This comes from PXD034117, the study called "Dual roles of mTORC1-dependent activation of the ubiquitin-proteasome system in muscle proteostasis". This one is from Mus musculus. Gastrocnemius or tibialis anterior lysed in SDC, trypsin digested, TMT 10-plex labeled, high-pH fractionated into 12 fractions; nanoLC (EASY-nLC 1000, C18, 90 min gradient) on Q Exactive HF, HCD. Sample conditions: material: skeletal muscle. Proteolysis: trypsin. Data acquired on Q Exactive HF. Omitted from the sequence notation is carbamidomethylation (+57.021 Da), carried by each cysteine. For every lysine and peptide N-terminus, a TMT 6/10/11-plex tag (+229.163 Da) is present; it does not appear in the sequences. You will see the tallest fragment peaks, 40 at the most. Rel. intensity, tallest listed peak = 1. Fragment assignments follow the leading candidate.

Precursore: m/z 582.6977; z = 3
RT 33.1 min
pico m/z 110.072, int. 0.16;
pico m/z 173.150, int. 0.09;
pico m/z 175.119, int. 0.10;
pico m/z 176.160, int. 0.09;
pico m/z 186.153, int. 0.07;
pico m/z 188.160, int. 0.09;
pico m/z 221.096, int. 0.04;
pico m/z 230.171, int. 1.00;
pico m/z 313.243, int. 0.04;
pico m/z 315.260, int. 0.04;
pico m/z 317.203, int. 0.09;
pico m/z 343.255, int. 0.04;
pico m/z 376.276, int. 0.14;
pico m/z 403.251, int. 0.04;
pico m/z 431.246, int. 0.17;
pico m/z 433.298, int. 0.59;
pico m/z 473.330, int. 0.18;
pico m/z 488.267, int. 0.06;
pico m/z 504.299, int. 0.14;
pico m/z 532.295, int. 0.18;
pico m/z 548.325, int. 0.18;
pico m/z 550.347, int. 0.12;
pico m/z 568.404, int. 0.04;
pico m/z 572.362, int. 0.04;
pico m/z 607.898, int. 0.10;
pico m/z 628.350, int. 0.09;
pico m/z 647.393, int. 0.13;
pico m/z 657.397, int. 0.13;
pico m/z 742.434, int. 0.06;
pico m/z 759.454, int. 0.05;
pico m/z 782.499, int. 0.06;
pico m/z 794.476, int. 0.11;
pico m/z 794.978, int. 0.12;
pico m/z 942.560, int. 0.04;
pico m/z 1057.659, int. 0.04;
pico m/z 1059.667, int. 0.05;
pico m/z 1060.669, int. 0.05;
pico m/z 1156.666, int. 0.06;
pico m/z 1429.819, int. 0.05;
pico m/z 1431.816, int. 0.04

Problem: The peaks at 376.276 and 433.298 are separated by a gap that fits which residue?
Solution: It works out to 57.022, which fits glycine (G) (residue mass 57.021).

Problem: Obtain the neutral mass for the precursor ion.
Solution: Neutral mass: 1745.071 Da; formula: (m/z − 1.00728) × 3.

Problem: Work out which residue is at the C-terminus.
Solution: Lysine, i.e. K.

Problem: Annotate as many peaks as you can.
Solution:
y1 +K	376.276
y2 +G	433.298
y3 +D	548.325
y4 +V	647.393
y7++ +PIK	607.898
b1 +S	317.203
b2 +N	431.246
b3 +T	532.295
b5 +PI	742.434
b6++ +K	550.347
b8++ +VD	657.397
a2	403.251
a3	504.299
int PIK	568.404
int KVD	572.362
int PIKVD	782.499
tag ion	230.171

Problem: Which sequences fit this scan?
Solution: SNTPIKVDGK
Confidence in the match: very strong

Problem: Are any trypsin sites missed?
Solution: Cleavage did not occur after K6; the total is 1.